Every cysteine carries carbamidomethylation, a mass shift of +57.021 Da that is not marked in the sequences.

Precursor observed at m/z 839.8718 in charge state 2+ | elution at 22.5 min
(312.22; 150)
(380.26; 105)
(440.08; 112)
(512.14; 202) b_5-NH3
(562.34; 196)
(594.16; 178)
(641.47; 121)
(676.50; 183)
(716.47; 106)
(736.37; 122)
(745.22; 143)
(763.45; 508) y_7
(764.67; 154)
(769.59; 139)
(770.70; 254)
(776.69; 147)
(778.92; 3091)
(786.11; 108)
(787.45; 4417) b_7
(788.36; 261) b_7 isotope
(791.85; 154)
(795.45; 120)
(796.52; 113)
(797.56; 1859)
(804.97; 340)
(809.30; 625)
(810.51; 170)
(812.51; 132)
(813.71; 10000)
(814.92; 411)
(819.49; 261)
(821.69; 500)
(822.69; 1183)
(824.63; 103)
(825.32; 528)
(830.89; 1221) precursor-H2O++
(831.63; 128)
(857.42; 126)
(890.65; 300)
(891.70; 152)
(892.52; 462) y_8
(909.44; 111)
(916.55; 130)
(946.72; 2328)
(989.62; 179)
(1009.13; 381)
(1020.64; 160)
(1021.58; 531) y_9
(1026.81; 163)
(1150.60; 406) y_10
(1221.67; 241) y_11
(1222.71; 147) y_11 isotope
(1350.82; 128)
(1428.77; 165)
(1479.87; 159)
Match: QAEEAEEQ[Deamidated]SNTNLSK (fairly high, 95%)
Calculated mass: 1677.7330 Da
Intensity explained: 24%
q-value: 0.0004
Source protein: Myosin-2 (Myh2, G3UW82)
Position in protein: 1888-1902
Measured neutral mass: 1677.729 Da
Order not shown by the fragments: Q1-E4, S9-K15

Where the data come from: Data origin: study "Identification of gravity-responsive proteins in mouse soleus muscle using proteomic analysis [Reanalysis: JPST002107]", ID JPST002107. Sample organism: Mus musculus. The proteins were cleaved with trypsin. MS2 spectra: CID, acquired on LTQ Orbitrap Elite. Fragment m/z values are accurate only to about 0.5.